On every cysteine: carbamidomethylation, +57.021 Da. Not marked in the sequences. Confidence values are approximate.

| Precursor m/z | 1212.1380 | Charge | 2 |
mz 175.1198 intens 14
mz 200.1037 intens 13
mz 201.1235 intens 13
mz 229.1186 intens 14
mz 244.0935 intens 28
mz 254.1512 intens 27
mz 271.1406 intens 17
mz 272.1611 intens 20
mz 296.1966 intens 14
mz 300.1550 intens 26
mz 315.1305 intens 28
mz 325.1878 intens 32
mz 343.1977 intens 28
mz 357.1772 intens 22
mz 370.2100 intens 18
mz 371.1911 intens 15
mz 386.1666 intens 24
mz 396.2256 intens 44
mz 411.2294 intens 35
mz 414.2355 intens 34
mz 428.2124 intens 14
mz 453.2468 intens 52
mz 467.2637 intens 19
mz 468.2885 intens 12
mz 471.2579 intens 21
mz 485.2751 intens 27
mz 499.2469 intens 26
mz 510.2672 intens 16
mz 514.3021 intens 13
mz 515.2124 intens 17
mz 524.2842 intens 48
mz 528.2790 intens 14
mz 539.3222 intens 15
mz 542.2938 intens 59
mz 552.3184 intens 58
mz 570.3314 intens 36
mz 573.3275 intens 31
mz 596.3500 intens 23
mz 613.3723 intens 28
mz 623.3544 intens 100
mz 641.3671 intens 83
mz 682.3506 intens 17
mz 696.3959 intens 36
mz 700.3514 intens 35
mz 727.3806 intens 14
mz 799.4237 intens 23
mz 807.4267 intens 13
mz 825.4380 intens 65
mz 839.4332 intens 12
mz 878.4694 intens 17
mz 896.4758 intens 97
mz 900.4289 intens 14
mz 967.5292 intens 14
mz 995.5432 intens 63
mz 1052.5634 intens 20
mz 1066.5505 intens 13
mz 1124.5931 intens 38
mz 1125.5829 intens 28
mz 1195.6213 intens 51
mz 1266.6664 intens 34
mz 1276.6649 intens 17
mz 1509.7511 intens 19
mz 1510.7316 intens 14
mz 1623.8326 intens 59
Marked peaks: 272.1611: b3 +ASL, 343.1977: b4 +A, 414.2355: b5 +A, 485.2751: b6 +A, 542.2938: b7 +G, 641.3671: b8 +V, 371.1911: y4-H2O, 499.2469: y5-H2O, 254.1512: b3-H2O, 325.1878: b4-H2O, 396.2256: b5-H2O, 467.2637: b6-H2O, 524.2842: b7-H2O, 623.3544: b8-H2O, 514.3021: a7, 613.3723: a8, 200.1037: internal AAG, 271.1406: internal AAQ, 296.1966: internal VPV, 300.1550: internal EAV, 315.1305: internal AQD, 357.1772: internal QDI, 386.1666: internal AAQD, 428.2124: internal AQDI
Top hit: ASLAAAGVPVVDTLAEAVEAAQDIAA
Match confidence: tentative
Observed mass: 2422.261 Da

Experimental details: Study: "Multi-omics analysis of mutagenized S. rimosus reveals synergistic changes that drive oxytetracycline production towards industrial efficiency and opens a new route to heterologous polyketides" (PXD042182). Sample source (organism): Streptomyces rimosus subsp. rimosus. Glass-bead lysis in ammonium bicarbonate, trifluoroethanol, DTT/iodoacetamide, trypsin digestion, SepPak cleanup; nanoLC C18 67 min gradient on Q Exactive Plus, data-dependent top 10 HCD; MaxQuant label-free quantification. Sample conditions: material: cells. Proteins were digested with trypsin. Fragment m/z values are singly charged equivalents where a charge could be assigned, and as recorded otherwise.